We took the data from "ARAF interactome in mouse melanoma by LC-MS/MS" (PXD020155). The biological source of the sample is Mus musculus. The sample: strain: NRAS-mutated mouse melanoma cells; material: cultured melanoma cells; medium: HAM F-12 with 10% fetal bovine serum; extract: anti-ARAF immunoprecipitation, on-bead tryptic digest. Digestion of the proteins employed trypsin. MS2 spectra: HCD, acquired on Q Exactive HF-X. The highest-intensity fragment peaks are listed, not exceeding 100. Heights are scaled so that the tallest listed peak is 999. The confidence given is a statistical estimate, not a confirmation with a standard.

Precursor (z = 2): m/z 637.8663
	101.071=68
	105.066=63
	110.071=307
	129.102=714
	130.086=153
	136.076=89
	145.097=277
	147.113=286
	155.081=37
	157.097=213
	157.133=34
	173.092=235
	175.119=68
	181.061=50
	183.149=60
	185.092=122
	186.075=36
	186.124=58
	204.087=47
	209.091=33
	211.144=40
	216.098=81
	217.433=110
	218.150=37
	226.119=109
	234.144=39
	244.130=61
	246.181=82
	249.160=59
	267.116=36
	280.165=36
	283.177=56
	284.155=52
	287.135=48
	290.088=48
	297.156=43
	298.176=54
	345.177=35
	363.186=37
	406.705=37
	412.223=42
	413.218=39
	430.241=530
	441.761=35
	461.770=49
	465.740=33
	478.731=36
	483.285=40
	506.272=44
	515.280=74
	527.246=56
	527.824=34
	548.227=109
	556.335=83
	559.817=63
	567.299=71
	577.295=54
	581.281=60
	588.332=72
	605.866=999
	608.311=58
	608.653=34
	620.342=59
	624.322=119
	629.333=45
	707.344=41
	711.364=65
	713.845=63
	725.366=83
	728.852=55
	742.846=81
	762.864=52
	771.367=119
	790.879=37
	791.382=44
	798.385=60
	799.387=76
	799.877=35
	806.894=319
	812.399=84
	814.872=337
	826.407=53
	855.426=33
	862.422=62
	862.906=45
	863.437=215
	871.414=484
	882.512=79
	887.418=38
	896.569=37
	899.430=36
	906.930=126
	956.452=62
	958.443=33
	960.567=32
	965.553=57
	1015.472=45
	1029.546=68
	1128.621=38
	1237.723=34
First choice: VGSAALRVQM[+15.9949]VK
Confidence: very high
Close rivals: nothing close
Modified residues: oxidation on M10
Chemical formula: C54H99N17O16S
Calculated mass: 1273.7176 Da
Precursor mass error: +0.3 ppm
Intensity explained: 36%
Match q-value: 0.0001
Residues the ladder does not order: A5-R7, V8-Q9
Identified fragments:
605.866: precursor-64^2
129.102: a2
147.113: y1
157.097: b2
130.086: y1-17
226.119: b3-18
556.335: y11-64^2
246.181: y2
216.098: internal-GSA
882.512: b9
515.280: b10^2
588.332: y11^2
1029.546: b10
101.071: imm(Q)
559.817: y10^2
244.130: b3
620.342: y5
965.553: b10-64
287.135: internal-GSAA
506.272: b10-18^2
297.156: b4-18
1128.621: b11
896.569: y8-64
441.761: b9^2
527.824: y10-64^2
960.567: y8